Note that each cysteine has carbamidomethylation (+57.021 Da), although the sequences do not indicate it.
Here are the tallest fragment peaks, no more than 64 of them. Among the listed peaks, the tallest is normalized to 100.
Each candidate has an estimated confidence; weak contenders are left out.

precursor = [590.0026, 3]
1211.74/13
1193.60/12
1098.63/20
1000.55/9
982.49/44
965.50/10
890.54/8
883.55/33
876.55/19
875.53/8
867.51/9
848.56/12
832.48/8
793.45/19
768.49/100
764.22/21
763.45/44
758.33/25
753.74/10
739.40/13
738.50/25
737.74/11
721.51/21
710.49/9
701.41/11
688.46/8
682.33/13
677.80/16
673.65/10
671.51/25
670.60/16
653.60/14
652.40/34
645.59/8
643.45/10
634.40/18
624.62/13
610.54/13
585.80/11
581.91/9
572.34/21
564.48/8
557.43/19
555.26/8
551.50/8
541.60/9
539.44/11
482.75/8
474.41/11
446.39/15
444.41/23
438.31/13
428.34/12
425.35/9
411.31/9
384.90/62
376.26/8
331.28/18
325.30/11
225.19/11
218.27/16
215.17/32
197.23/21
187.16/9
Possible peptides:
* ELGEKLSQDPNIIIAK - 99%
Modifications: none
Molecular formula: C78H134N20O26
Precursor mass error: +4.6 ppm
Explained intensity: 52%
Bond coverage: 11 of 15
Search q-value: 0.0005
From protein: Protein disulfide-isomerase (PDIA3, A0A6J0TDZ9)
Taxon: Pogona vitticeps
Measured neutral mass: 1766.986 Da
Identified fragments: y_2 at 218.27, y_3 at 331.28, y_4 at 444.41, y_5 at 557.43, y_6 at 671.51, y_7 at 768.49, y_7++ at 384.90, y_8 at 883.55, y_10 at 1098.63, y_11 at 1211.74, y_12++ at 670.60, y_14++ at 763.45, b_9 at 1000.55, y_5-H2O at 539.44, b_2-H2O at 225.19, b_6-H2O at 652.40, b_8-H2O at 867.51, b_9-H2O at 982.49, b_11-H2O at 1193.60, b_13-H2O++ at 710.49, a_2 at 215.17, b_6-H2O isotope at 653.60

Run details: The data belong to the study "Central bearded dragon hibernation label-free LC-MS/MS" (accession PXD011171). The sample is from Pogona vitticeps. Peptides were generated by digestion with trypsin. Note that the instrument was Orbitrap Fusion Lumos. Fragments were measured at unit resolution, so match them within 0.5 m/z.